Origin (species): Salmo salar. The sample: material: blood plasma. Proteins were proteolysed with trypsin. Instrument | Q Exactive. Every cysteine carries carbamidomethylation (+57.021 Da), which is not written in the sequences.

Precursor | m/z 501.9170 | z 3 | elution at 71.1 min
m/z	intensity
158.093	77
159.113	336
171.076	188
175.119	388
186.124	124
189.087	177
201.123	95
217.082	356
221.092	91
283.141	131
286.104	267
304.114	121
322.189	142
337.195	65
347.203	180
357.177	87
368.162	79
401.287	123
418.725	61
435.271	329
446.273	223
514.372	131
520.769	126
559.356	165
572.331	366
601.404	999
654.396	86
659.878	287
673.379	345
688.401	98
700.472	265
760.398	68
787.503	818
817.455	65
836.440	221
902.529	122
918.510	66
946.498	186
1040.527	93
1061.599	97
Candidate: DGKYGFYTHLFR 99%
Precursor error: -1.0 ppm; Matched intensity: 29%; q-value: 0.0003; Precursor neutral mass: 1502.729 Da
Identified fragments: {"158.093": "y1-NH3", "175.119": "y1", "283.141": "b3-H2O", "322.189": "y2", "337.195": "y5++", "368.162": "internal YGF", "418.725": "y6++", "435.271": "y3", "520.769": "y8++", "572.331": "y4", "673.379": "y5", "836.440": "y6", "1040.527": "y8"}
Apparently also in the isolation window: SVTRPLYELVTAR, charge 3, m/z 502.29; its peaks: y3 347.203, y4 446.273, y5 559.356, b6 654.396, y6 688.401, b7 817.455, b8 946.498, y9 1061.599